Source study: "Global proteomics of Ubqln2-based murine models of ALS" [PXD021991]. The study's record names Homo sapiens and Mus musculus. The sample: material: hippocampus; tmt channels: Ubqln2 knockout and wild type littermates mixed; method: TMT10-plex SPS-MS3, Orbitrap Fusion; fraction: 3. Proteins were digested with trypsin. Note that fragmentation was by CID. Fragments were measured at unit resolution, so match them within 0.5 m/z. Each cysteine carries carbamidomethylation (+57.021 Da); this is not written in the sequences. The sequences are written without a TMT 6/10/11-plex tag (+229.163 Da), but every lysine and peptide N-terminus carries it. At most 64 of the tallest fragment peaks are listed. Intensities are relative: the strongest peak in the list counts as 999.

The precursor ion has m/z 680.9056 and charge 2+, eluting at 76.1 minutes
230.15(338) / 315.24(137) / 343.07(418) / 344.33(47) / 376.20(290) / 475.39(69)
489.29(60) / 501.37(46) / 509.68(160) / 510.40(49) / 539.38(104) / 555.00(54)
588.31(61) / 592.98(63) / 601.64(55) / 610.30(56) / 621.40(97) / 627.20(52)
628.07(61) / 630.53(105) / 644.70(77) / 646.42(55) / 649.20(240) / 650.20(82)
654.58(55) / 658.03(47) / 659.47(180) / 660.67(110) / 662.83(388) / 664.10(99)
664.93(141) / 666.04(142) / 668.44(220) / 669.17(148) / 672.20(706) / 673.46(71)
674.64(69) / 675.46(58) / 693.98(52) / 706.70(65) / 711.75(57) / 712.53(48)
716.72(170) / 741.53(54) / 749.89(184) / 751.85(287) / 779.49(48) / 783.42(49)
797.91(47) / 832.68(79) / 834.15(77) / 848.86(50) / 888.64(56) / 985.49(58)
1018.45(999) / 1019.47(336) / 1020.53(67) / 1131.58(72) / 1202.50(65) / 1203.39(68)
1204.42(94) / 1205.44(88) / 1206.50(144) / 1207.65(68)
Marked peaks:
a1	315.24
b1	343.07
y1	376.20
y2	489.29
y7++	509.68
y3	649.20
y3 13C	650.20
p-H2O++	672.20
b7	985.49
y7	1018.45
y7 13C	1019.47
Possible peptides:
- LPSGQCLK, 90%
Modifications: only the fixed ones; Mass error: +1.2 ppm; Explained intensity: 41%; Bonds covered: 4 of 7; Protein: Probable leucine--tRNA ligase, mitochondrial (Lars2, Q8VDC0); Protein positions: 605-612; Order not fixed by the main ion series: P2-Q5